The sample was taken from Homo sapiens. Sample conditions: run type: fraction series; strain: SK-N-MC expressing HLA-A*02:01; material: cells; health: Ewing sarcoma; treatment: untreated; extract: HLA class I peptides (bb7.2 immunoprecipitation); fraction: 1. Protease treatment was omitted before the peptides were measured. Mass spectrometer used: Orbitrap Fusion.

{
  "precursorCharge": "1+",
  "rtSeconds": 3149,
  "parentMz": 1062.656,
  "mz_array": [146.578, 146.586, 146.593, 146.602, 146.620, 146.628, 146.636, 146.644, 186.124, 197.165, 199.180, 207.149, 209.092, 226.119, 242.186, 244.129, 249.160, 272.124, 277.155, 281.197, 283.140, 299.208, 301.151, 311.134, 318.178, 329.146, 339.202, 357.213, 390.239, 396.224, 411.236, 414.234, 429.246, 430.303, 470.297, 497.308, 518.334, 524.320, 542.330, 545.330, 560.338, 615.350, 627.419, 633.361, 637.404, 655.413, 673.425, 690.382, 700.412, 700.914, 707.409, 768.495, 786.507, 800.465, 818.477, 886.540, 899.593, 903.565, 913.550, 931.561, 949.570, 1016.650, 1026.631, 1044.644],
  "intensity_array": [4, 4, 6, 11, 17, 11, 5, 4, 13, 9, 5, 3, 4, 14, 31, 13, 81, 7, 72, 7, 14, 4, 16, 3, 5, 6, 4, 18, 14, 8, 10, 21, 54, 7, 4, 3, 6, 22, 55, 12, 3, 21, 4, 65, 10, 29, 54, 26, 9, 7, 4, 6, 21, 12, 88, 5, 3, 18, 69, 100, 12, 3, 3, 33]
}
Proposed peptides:
1. YLIKDGKLI - high, 99%
Elemental formula: C51H87N11O13
Matched intensity: 75%
Backbone bonds with an ion: 8 of 8
Source protein: Large ribosomal subunit protein uL3 (RPL3, P39023)
Taxon: Homo sapiens
Annotated peaks: [(430.303, "y4"), (545.330, "y5"), (673.425, "y6"), (786.507, "y7"), (899.593, "y8"), (277.155, "b2"), (390.239, "b3"), (518.334, "b4"), (633.361, "b5"), (690.382, "b6"), (818.477, "b7"), (931.561, "b8"), (655.413, "y6-H2O"), (768.495, "y7-H2O"), (615.350, "b5-H2O"), (800.465, "b7-H2O"), (913.550, "b8-H2O"), (249.160, "a2"), (903.565, "a8"), (1044.644, "precursor-H2O"), (186.124, "int GK"), (242.186, "int IK"), (244.129, "int KD"), (299.208, "int GKL"), (301.151, "int KDG"), (357.213, "int IKD"), (414.234, "int IKDG"), (429.246, "int KDGK"), (470.297, "int LIKD")]